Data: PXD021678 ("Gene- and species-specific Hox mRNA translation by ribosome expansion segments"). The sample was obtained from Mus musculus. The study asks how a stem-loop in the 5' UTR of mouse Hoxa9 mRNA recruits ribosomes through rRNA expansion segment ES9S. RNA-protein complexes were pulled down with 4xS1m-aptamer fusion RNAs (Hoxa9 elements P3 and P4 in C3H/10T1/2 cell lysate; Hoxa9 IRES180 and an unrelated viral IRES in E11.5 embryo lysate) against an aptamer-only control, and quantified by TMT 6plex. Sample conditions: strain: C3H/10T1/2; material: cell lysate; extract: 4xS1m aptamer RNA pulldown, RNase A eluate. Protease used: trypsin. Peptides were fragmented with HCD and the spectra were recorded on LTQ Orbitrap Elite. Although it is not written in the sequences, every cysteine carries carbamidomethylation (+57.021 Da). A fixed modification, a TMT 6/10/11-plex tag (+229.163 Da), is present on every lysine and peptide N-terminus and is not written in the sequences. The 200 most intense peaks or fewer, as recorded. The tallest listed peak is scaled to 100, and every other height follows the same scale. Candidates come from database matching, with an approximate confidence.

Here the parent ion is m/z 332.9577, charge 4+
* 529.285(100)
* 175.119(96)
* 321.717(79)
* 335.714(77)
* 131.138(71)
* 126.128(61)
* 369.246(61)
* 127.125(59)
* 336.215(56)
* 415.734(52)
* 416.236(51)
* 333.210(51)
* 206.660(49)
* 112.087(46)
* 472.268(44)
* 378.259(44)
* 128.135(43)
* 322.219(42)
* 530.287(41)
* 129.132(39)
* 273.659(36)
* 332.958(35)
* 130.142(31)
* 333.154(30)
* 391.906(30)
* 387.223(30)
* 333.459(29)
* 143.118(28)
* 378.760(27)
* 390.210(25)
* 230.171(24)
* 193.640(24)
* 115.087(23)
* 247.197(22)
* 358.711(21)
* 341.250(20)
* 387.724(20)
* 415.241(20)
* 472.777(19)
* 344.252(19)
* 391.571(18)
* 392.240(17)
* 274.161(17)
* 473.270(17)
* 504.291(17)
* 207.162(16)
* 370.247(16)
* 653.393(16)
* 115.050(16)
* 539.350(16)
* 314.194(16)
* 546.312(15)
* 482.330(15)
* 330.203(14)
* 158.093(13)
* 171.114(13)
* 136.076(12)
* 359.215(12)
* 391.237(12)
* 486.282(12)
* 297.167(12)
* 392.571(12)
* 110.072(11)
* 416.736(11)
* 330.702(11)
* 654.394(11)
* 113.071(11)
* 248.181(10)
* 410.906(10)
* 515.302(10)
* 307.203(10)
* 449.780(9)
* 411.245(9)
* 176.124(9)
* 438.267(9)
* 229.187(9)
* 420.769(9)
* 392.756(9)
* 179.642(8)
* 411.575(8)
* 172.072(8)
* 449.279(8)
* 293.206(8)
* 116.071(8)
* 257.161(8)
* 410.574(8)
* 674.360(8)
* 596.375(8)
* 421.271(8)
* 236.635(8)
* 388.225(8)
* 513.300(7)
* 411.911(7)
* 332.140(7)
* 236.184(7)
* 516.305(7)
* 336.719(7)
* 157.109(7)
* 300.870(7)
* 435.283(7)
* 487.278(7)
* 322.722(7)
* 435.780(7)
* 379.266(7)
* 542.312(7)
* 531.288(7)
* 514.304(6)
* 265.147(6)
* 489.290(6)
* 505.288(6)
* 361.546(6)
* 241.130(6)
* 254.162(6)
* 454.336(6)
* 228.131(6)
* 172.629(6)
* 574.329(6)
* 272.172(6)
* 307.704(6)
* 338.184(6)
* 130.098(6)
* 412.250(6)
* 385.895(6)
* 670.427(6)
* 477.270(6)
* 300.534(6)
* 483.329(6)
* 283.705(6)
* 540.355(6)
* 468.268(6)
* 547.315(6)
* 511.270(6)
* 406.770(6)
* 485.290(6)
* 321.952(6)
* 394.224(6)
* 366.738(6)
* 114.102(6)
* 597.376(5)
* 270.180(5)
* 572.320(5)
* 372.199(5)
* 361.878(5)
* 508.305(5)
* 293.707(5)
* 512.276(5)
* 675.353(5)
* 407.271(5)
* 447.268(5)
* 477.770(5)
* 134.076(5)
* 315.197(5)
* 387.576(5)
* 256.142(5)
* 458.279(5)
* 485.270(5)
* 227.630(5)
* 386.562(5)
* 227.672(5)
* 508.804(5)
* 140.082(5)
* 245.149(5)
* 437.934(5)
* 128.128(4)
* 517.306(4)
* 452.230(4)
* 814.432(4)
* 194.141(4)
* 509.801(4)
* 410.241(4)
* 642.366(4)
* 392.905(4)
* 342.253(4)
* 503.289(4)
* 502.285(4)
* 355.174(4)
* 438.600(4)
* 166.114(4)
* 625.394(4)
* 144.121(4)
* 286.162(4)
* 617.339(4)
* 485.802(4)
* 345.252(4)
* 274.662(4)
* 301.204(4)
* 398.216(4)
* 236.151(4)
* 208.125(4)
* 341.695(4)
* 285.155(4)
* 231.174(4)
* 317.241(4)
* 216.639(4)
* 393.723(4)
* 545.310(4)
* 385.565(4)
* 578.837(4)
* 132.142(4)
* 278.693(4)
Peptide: RLGGGLGGTRR
Match confidence: 0.99
Close rivals: none
Mods: only the fixed ones; Error: +1.3 ppm; Matched intensity: 55%; Measured neutral mass: 1327.802 Da; Residues whose order the peaks leave open: none
Fragment assignments: y5-NH3 = 529.285, y1 = 175.119, b5++ = 335.714, tag reporter = 131.138, tag reporter = 126.128, tag reporter = 127.125, b5++ M+1 = 336.215, y9++ = 415.734, y9++ M+1 = 416.236, prec++++ M+1 = 333.210, imm R-NH3 = 112.087, tag reporter = 128.135, y5-NH3 M+1 = 530.287, tag reporter = 129.132, y5++ = 273.659, prec++++ = 332.958, tag reporter = 130.142, y8++ = 387.223, prec++++ M+2 = 333.459, internal LG-CO = 143.118, tag ion = 230.171, b1++ = 193.640, y7++ = 358.711, y8++ M+1 = 387.724, y3-NH3 = 415.241, y5++ M+1 = 274.161, b5-NH3 = 653.393, internal GG = 115.050, b3-NH3 = 539.350, y2-NH3 = 314.194, y5 = 546.312, b2-NH3 = 482.330, y6++ = 330.203, y1-NH3 = 158.093, internal LG = 171.114, y7++ M+1 = 359.215, y9++ M+2 = 416.736, y6++ M+1 = 330.702, b5-NH3 M+1 = 654.394, b4++ = 307.203, y1 M+1 = 176.124, b7++ = 420.769, internal GGG = 172.072, b8++ = 449.279, b4-NH3 = 596.375, b7++ M+1 = 421.271, y4-NH3++ = 236.635, y8++ M+2 = 388.225, b5++ M+2 = 336.719, y1-H2O = 157.109, y5-NH3 M+2 = 531.288, y5-NH3++ = 265.147, y4 = 489.290, b4++ M+1 = 307.704, b5 = 670.427, b2-NH3 M+1 = 483.329, b3-NH3 M+1 = 540.355, y5 M+1 = 547.315, b4-NH3 M+1 = 597.376, b3-NH3++ = 270.180, internal GGTR = 372.199, y2-NH3 M+1 = 315.197, y4++ = 245.149, tag reporter = 128.128, b1++ M+1 = 194.141, y6-NH3 = 642.366, y2++ = 166.114, internal LG-CO M+1 = 144.121, y5++ M+2 = 274.662, y3-NH3++ = 208.125, internal LGGG = 285.155, tag ion M+1 = 231.174, y3++ = 216.639, tag reporter M+1 = 132.142, b3++ = 278.693